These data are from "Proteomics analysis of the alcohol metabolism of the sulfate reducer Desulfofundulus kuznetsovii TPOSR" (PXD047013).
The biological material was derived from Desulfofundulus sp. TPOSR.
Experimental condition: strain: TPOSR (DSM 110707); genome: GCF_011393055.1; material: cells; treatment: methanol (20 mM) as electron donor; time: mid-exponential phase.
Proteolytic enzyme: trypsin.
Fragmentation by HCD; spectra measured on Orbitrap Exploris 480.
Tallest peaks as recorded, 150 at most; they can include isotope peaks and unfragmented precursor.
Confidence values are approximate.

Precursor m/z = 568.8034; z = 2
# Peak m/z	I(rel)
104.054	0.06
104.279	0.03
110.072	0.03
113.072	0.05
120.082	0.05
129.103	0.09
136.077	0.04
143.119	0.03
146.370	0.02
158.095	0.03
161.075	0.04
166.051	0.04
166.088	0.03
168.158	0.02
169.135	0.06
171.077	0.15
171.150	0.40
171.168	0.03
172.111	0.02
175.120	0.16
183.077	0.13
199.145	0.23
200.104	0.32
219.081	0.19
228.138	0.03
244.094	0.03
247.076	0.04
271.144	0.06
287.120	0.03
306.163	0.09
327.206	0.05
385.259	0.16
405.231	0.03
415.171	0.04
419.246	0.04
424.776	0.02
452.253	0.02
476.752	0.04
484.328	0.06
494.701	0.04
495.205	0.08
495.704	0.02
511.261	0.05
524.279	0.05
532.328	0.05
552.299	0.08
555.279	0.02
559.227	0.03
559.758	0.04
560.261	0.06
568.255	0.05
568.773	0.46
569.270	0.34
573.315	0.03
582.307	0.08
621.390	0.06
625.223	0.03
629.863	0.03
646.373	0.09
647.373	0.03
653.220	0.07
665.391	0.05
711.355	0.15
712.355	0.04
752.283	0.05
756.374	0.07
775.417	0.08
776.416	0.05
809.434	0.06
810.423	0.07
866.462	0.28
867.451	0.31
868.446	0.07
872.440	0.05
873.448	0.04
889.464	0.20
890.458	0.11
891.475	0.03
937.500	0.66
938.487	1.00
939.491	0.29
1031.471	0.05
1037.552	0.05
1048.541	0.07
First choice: AQAGGSLFVMR
Reliability: 0.99
Molecular formula: C49H81N15O14S
Calculated monoisotopic mass: 1135.5808 Da
Share of listed intensity explained: 25%
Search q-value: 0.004
Specificity: one end was not made by the enzyme
Fragment assignments: 937.500 y9; 200.104 b2; 866.462 y8; 175.120 y1; 183.077 b2-NH3; 306.163 y2; 552.299 y4; 1048.541 y10-NH3; 271.144 b3; 809.434 y7; 104.054 Imm-M; 120.082 Imm-F; 524.279 y10-H2O(2+); 665.391 y5; 405.231 y3; 158.095 y1-NH3; 172.111 a2